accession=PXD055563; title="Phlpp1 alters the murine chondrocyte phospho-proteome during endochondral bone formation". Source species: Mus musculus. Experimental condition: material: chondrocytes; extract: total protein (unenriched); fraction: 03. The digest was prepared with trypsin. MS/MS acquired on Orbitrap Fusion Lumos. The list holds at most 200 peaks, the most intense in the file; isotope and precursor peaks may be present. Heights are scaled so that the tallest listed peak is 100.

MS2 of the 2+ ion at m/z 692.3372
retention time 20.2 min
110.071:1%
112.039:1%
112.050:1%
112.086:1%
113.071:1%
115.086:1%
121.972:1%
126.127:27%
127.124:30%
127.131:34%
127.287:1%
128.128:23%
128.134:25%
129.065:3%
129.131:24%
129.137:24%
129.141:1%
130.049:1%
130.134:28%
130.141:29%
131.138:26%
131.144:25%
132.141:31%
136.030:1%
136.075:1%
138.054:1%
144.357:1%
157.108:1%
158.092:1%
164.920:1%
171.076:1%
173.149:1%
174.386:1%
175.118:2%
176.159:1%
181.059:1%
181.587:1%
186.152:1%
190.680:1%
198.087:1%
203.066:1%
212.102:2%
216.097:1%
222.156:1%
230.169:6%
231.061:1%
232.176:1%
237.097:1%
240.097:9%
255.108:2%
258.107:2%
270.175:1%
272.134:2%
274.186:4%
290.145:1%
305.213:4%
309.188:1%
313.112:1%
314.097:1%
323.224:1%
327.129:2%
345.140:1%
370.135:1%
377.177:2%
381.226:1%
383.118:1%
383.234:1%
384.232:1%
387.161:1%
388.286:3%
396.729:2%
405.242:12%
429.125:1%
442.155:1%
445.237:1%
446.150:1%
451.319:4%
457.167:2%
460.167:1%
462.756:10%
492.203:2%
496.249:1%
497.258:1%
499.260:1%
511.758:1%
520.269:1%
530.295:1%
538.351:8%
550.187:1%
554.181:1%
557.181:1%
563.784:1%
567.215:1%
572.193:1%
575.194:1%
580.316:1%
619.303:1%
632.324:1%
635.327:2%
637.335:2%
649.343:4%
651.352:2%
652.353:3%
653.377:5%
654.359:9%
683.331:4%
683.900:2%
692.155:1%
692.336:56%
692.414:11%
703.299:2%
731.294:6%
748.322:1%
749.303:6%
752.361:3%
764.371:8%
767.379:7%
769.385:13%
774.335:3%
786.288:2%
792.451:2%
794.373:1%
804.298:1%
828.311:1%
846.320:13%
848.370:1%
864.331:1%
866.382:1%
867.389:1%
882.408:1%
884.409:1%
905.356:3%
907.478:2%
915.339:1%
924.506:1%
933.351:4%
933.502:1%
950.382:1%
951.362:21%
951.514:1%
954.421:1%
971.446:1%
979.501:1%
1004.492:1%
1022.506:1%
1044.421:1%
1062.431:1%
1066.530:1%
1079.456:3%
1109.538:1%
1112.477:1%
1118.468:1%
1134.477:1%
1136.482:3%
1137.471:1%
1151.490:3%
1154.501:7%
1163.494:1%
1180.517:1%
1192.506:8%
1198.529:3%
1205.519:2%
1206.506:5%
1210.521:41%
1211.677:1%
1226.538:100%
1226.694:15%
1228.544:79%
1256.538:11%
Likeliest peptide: (ac)-SQSDDRDSK(tmtpro) - 0.99
Mods: acetylation on the N-terminus and a TMTpro tag on K9; Elemental formula: C48[13C]7H91N15[15N]2O24; Theoretical neutral mass: 1382.6598 Da; Cleavages seen: 7 of 8; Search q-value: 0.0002; Species: Mus musculus
Identified fragments: y1 451.319 | y2 538.351 | y3 653.377 | y4^2+ 405.242 | y5 924.506 | y5^2+ 462.756 | y6^2+ 520.269 | y7^2+ 563.784 | b2 258.107 | b3 345.140 | b4 460.167 | b5 575.194 | b6 731.294 | b7 846.320 | b8 933.351 | y4-NH3 792.451 | y4-NH3^2+ 396.729 | y5-NH3 907.478 | y6-NH3 1022.506 | y6-NH3^2+ 511.758 | y7-NH3 1109.538 | y8-NH3^2+ 619.303 | b2-H2O 240.097 | b3-H2O 327.129 | b4-H2O 442.155 | b5-H2O 557.181 | b7-H2O 828.311 | b8-H2O 915.339 | a6 703.299 | a8 905.356 | precursor-H2O^2+ 683.331 | precursor^2+ 692.336 | imm R-NH3 112.086 | tag ion 305.213 | tag reporter 126.127 | tag reporter 127.124 | tag reporter 127.131 | tag reporter 128.128 | tag reporter 128.134 | tag reporter 129.131 | tag reporter 129.137 | tag reporter 129.141 | tag reporter 130.134 | tag reporter 130.141 | tag reporter 131.138 | tag reporter 131.144 | tag reporter 132.141